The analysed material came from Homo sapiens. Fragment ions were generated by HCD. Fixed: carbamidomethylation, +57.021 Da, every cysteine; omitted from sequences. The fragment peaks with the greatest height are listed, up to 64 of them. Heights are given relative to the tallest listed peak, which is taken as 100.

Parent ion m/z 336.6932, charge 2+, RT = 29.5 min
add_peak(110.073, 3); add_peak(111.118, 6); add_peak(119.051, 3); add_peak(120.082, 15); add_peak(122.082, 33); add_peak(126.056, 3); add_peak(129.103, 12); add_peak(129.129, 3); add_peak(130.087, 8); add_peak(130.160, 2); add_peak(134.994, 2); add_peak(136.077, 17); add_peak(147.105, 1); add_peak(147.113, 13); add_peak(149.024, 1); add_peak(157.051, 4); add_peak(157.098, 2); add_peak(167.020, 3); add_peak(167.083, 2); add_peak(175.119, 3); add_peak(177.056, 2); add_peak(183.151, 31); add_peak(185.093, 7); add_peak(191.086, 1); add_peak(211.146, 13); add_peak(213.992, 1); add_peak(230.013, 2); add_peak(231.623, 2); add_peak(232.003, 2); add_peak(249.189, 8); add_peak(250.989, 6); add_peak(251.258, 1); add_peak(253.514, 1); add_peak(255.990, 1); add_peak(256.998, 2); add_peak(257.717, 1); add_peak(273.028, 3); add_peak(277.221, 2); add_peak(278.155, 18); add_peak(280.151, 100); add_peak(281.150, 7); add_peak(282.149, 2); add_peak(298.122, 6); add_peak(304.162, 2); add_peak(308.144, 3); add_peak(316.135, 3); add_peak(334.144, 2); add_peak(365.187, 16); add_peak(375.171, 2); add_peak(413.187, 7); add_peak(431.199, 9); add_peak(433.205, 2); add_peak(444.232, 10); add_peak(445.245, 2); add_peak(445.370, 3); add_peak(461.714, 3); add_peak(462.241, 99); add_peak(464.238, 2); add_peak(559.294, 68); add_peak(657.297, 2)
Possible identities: {"LPPSMK": "98%"}
Modifications: none; Chemical formula: C30H53N7O8S; Theoretical neutral mass: 671.3676 Da; Explained intensity: 71%; Backbone bonds with an ion: 5 of 5; Observed mass: 671.372 Da; Stretches of unproven order: none
Peak identities: y1-H2O (129.103), y1-NH3 (130.087), y1 (147.113), int. PS-CO (157.098), int. PS-H2O (167.083), a2 (183.151), int. PS (185.093), b2 (211.146), y4++ (231.623), y2 (278.155), y5++ (280.151), int. PPS (282.149), int. PSM-H2O (298.122), int. PSM (316.135), y3 (365.187), int. PPSM (413.187), y4-H2O (444.232), y4 (462.241), y5 (559.294)